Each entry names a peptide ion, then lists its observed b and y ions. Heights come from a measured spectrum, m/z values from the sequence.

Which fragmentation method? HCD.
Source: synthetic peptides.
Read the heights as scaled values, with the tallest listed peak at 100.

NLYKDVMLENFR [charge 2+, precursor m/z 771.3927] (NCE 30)
175.119	8	y1+
228.134	42	b2+
322.187	3	y2+
391.198	21	b3+
436.230	13	y3+
565.273	13	y4+
576.298	25	y9++
634.320	12	b5+
657.829	27	y10++
678.357	22	y5+
714.371	6	y11++
733.388	7	b6+
809.397	48	y6+
908.466	45	y7+
1023.493	100	y8+
1151.588	58	y9+
1314.651	37	y10+

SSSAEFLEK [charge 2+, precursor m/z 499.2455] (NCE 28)
147.113	10	y1+
175.071	46	b2+
262.103	2	b3+
276.155	12	y2+
368.697	1	y6++
389.239	13	y3+
412.213	5	y7++
455.729	3	y8++
536.308	27	y4+
665.350	37	y5+
736.388	39	y6+
823.420	100	y7+
910.452	11	y8+

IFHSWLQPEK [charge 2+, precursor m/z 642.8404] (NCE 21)
147.113	6	y1+
261.160	5	b2+
373.208	27	y3+
398.219	22	b3+
485.251	6	b4+
501.267	6	y4+
512.764	100	y8++
586.298	20	y9++
614.351	4	y5+
671.330	4	b5+
784.414	7	b6+
800.430	8	y6+
887.462	25	y7+
912.473	21	b7+
1024.521	11	y8+
1138.568	3	b9+

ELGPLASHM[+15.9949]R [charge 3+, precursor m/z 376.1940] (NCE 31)
175.119	16	y1+
230.110	17	y3++
243.134	6	b2+
273.626	30	y4++
309.145	56	y5++
322.154	15	y2+
365.687	57	y6++
414.213	34	y7++
442.724	38	y8++
459.213	26	y3+
546.245	71	y4+
617.282	100	y5+
730.366	41	y6+

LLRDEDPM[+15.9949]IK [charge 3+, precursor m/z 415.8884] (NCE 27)
147.113	10	y1+
227.175	4	b2+
249.655	4	b4++
252.646	22	y4++
260.197	7	y2+
314.177	2	b5++
371.690	16	b6++
383.277	1	b3+
407.232	7	y3+
420.217	2	b7++
493.734	1	b8++
498.303	5	b4+
504.285	82	y4+
510.245	33	y8++
566.787	100	y9++
619.312	5	y5+
627.346	9	b5+
742.373	19	b6+
986.461	3	b8+

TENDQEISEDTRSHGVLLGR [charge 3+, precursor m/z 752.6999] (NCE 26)
175.119	2	y1+
231.098	45	b2+
345.140	8	b3+
376.232	2	y7++
458.309	2	y4+
460.167	13	b4+
497.799	3	y9++
548.323	28	y10++
588.226	3	b5+
605.836	11	y11++
614.398	9	y6+
713.873	75	y13++
717.269	8	b6+
770.416	58	y14++
821.851	3	b14++
834.937	50	y15++
898.966	39	y16++
956.480	35	y17++
1013.501	100	y18++
1078.022	3	y19++

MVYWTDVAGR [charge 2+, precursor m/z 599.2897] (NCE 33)
175.119	6	y1+
231.116	46	b2+
232.140	3	y2+
303.178	9	y3+
394.180	13	b3+
402.246	27	y4+
402.704	1	y7++
484.235	3	y8++
517.273	23	y5+
580.259	2	b4+
618.321	87	y6+
804.400	70	y7+
966.439	1	b8+
967.463	100	y8+
1066.532	10	y9+

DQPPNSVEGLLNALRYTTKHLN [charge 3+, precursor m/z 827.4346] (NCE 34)
133.061	82	y1+
244.093	100	b2+
246.145	18	y2+
341.146	6	b3+
383.204	59	y3+
511.299	3	y4+
612.346	3	y5+
713.394	3	y6+
722.407	6	y12++
807.460	12	y14++
871.981	18	y15++
921.515	9	y16++
965.031	9	y17++
1022.053	9	y18++
1070.579	26	y19++
1119.105	41	y20++

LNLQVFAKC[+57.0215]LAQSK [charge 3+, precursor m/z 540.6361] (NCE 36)
147.113	19	y1+
228.134	100	b2+
234.145	39	y2+
341.218	30	b3+
362.203	16	y3+
417.729	10	y7++
433.241	31	y4+
453.247	11	y8++
526.781	26	y9++
546.325	22	y5+
576.316	24	y10++
640.345	10	y11++
696.887	22	y12++
706.355	53	y6+
737.398	3	b13++
753.909	10	y13++
834.450	33	y7+
905.487	46	y8+
1052.556	60	y9+
1151.624	32	y10+
1279.683	4	y11+